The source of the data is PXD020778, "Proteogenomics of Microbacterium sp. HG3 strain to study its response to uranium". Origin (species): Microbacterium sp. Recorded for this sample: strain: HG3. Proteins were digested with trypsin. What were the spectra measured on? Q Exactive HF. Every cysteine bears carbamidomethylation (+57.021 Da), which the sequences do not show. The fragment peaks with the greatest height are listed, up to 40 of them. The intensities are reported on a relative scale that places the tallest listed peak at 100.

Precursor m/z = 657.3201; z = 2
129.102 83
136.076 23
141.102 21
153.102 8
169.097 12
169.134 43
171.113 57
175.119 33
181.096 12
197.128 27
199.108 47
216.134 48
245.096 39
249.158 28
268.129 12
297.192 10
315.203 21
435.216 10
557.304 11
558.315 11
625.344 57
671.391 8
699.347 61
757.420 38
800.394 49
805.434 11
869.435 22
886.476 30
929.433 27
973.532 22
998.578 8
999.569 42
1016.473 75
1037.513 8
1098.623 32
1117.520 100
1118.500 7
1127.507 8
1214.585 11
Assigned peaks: 175.119 (y1 +R) | 699.347 (y5) | 800.394 (y6 +T) | 929.433 (y7 +E) | 1016.473 (y8 +S) | 1117.520 (y9 +T) | 1214.585 (y10 +P) | 197.128 (b2 +VP) | 169.134 (a2) | 136.076 (Imm-Y)
Likeliest peptide: VPTSETPYTYR (confidence 0.99)
Mods: none | Formula: C59H88N14O20 | Mass error: -3.3 ppm | Matched intensity: 38% | Backbone bonds with an ion: 7 of 10 | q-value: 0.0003 | Order taken from the database: P7-Y10